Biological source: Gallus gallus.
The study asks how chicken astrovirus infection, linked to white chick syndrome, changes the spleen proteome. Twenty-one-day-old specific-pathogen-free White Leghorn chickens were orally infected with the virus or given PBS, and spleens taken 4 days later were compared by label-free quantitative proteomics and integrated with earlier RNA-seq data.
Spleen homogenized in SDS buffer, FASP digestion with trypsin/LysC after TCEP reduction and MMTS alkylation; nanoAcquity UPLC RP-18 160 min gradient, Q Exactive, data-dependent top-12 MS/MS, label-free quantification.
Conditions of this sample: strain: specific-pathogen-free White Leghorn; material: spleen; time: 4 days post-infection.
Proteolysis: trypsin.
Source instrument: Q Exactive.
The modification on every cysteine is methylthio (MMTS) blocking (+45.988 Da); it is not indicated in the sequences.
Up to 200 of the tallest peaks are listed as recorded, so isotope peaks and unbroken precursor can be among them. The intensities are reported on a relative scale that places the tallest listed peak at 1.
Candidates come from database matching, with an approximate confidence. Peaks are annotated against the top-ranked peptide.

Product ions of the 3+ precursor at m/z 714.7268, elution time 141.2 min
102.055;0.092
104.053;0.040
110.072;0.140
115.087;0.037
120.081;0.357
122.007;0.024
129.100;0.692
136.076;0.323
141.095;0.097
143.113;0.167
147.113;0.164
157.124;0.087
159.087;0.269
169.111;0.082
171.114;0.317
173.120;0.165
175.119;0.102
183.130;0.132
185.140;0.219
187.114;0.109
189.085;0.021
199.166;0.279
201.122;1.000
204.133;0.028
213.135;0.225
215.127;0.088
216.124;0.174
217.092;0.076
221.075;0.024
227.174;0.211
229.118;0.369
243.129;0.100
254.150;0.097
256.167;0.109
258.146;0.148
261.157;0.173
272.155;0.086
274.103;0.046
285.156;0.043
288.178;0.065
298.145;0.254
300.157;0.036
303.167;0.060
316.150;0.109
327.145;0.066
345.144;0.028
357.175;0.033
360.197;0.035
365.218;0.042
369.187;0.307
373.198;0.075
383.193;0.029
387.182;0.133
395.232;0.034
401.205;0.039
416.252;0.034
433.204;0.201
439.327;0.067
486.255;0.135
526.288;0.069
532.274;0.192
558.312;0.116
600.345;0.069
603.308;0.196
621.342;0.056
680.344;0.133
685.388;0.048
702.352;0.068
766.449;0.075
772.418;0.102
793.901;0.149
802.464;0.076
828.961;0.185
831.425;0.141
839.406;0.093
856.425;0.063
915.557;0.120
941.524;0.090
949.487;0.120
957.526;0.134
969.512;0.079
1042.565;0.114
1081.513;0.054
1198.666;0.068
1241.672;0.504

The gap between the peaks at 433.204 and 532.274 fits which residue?
Gap 99.070: valine (V), residue mass 99.068.

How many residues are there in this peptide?
21 residues long.

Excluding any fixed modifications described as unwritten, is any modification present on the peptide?
Negative.

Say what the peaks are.
y1 +K (147.113), y2 +N (261.157), y4 +GD (433.204), y5 +V (532.274), y6 +A (603.308), y8 +DL (831.425), y12 (1241.672), y12^2 (621.342), y13^2 +K (685.388), y15^2 +SS (772.418), y16^2 +L (828.961), y19^2 +SAV (957.526), b2 +DI (229.118), b3 +S (316.150), b4 +A (387.182), b5 +V (486.255), b12 (1198.666), a2 (201.122), SAV internal (258.146), SSK-H2O internal (285.156), DLA internal (300.157), SSK internal (303.167), LSSK internal (416.252), PSLLD internal (526.288)

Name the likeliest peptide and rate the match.
#1 DISAVLSSKPSLLDLAVGDNK (prob. 0.99)

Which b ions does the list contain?
b2, b3, b4, b5 and b12.

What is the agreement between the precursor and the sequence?
Theoretical m/z 714.7266; mass error +0.3 ppm.

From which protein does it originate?
Ribonuclease inhibitor (RNH1, A0A8V1A8L5), residues 348 to 368; the same sequence is also encoded elsewhere (other genes: 1).

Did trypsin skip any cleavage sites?
Missed sites: 0.